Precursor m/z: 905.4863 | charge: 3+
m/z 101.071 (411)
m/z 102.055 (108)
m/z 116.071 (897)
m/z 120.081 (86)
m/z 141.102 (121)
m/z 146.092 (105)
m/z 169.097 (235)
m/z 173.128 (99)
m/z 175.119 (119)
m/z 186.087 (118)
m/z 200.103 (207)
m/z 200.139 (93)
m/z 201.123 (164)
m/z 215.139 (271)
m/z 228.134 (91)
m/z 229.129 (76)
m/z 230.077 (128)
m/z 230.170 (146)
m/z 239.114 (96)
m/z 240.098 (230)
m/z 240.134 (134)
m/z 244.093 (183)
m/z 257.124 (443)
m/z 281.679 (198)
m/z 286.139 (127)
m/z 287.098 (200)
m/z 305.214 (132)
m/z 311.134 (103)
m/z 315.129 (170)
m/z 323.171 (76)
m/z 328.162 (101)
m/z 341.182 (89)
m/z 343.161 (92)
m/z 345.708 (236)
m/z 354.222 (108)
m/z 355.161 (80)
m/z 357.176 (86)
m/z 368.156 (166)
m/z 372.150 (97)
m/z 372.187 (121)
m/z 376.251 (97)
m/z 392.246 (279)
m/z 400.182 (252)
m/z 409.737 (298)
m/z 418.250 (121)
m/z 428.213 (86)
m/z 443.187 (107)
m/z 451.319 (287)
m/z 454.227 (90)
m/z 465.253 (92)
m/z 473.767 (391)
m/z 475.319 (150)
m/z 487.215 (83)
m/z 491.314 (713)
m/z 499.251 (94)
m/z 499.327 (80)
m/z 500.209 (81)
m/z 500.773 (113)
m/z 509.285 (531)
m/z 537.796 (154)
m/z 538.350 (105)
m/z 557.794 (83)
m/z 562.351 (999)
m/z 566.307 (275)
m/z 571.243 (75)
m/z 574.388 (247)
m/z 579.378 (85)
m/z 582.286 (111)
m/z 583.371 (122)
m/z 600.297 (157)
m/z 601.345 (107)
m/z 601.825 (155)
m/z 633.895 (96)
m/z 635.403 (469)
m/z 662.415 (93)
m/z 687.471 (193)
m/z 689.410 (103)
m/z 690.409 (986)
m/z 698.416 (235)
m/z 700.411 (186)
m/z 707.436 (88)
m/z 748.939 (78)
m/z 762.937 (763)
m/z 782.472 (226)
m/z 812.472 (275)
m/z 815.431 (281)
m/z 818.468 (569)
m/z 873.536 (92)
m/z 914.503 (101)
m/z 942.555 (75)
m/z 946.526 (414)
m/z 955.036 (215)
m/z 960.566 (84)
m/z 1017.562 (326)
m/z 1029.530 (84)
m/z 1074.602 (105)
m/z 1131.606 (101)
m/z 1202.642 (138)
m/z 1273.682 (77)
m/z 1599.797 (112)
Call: [TMTpro]-SVAQQQAGGAADQLASLSLGDNIVP
Estimated confidence: 99%
PTMs: a TMTpro tag on the N-terminus | Chemical formula: C109[13C]7H193N31[15N]2O41 | Precursor mass error: +6.0 ppm | Matched intensity: 42% | Backbone bonds with an ion: 12 of 24 | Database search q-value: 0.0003 | Neutral mass: 2713.437 Da
Marked peaks:
116.071 → y1
215.139 → y2
392.246 → b1
491.314 → b2
562.351 → b3
690.409 → b4
818.468 → b5
946.526 → b6
1017.562 → b7
1131.606 → b9
1202.642 → b10
1273.682 → b11
662.415 → a4
186.087 → internal-AGG
200.103 → internal-GAA
257.124 → internal-QAG
286.139 → internal-LGD
287.098 → internal-GDN
315.129 → internal-ADQ
328.162 → internal-AQQ
343.161 → internal-DNI
357.176 → internal-DQL
400.182 → internal-LGDN
428.213 → internal-ADQL
101.071 → Imm-Q
305.214 → tag ion

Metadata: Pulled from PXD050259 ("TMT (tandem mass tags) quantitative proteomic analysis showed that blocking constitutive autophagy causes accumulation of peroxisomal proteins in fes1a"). Organism: Arabidopsis thaliana. Protein cleavage by trypsin. Instrument = Q Exactive HF; fragmentation = HCD.